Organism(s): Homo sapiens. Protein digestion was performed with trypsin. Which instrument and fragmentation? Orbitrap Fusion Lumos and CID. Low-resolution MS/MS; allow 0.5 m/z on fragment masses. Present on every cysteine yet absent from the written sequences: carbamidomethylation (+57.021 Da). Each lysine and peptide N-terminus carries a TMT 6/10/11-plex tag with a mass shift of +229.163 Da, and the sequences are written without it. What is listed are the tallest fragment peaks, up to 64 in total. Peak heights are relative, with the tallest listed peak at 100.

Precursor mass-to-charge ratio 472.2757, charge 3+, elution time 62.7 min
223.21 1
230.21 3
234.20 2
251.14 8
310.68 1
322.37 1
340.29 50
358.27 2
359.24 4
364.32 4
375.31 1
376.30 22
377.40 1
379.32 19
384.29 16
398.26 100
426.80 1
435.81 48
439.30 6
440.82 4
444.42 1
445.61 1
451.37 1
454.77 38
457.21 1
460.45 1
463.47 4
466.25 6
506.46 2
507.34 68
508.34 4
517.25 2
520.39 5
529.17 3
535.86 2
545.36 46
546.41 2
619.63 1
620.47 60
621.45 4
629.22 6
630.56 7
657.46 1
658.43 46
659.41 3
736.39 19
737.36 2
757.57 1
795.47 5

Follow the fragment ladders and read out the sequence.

For precursor m/z 472.2757 and charge 3+: neutral mass 1413.805 Da.

From the C-terminus, the y series, with water plus one proton (19.018) as its origin:
y1 376.30: +357.28 = K(+229.16)
y2 507.34: +131.04 = M
y3 620.47: +113.13 = L/I
Final y -> MH+: 794.34 = a gap that this step does not resolve

The b-ion series, read from the N-terminus, with a start of 1.007 (one proton):
b1 359.24: +358.23 = E with the terminal +229.16
b(n) 545.36: +186.12 = a gap consistent with W, or A + D, or E + G, or S + V
b(n) 658.43: +113.07 = L/I
b(n) 795.47: +137.04 = H
Last b ion to whole peptide (MH+, less water): 601.33 = a gap that this step does not resolve

These singly charged ions give only part of the sequence: E{186.12}LHLMK. Leu and Ile weigh the same, so both are written L.

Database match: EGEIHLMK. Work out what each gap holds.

186.12 = GE (calculated 186.064)
Calculated mass 1413.806 Da; observed 1413.805 Da.

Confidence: 0.99
Fragment ions: b5²⁺ or b2-H2O at 398.26, y2 at 507.34, y3 at 620.47, y5²⁺ at 435.81, b4 at 658.43, b3 at 545.36, b6²⁺ at 454.77, y1 at 376.30, y4²⁺ at 379.32, b5 at 795.47, y3 13C at 621.45, b1 at 359.24, y2 13C at 508.34, b4 13C at 659.41, b3 13C at 546.41, y1 13C at 377.40